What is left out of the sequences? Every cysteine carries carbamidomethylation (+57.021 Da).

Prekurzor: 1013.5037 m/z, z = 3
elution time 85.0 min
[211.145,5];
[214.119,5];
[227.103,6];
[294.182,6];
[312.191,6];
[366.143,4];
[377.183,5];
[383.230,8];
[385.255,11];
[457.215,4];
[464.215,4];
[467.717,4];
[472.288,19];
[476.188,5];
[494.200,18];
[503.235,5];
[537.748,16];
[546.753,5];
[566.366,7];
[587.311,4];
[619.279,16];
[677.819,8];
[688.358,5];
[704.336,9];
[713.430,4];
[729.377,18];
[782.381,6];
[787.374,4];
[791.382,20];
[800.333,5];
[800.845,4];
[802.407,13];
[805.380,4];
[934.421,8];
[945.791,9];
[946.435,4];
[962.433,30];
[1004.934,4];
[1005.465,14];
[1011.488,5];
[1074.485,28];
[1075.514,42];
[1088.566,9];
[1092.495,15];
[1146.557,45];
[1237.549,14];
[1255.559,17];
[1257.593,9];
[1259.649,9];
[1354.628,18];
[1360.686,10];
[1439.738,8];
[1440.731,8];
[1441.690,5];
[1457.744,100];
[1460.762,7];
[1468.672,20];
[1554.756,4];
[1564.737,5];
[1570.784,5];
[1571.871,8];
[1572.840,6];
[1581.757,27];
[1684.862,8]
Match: [+42.0106]-ADHQPLTEASYVNLPTIALCNTDSPLR (confidence 0.70) / something unlisted (confidence 0.30)
Precursor neutral mass: 3037.489 Da
Labelled peaks: y3 at 385.26; y4 at 472.29; y5 at 587.31; y6 at 688.36; y7 at 802.41; y8 at 962.43; y9 at 1075.51; y10 at 1146.56; y11 at 1259.65; y12 at 1360.69; y13 at 1457.74; y13++ at 729.38; y15 at 1684.86; b3 at 366.14; b4 at 494.20; b6 at 704.34; b7 at 805.38; b8 at 934.42; b8++ at 467.72; b9 at 1005.47; b9++ at 503.24; b10 at 1092.50; b10++ at 546.75; b11 at 1255.56; b12 at 1354.63; b12++ at 677.82; b13 at 1468.67; b14 at 1581.76; b14++ at 791.38; y13-H2O at 1439.74; b4-H2O at 476.19; b7-H2O at 787.37; b10-H2O at 1074.49; b10-H2O++ at 537.75; b11-H2O at 1237.55; b11-H2O++ at 619.28; b14-NH3 at 1564.74; b14-H2O++ at 782.38; internal-PL at 211.15; internal-VN at 214.12; internal-PLT-H2O at 294.18; internal-PLT at 312.19; internal-YVN at 377.18; internal-PTIA at 383.23; internal-SYVN at 464.22; y13-H2O isotope at 1440.73

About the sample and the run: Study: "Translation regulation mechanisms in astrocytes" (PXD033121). Biological source: Mus musculus. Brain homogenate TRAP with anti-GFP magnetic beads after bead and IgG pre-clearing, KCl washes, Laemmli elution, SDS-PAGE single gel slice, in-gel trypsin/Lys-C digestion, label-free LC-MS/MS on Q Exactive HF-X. Cleavage enzyme: trypsin. The fragmentation method was HCD.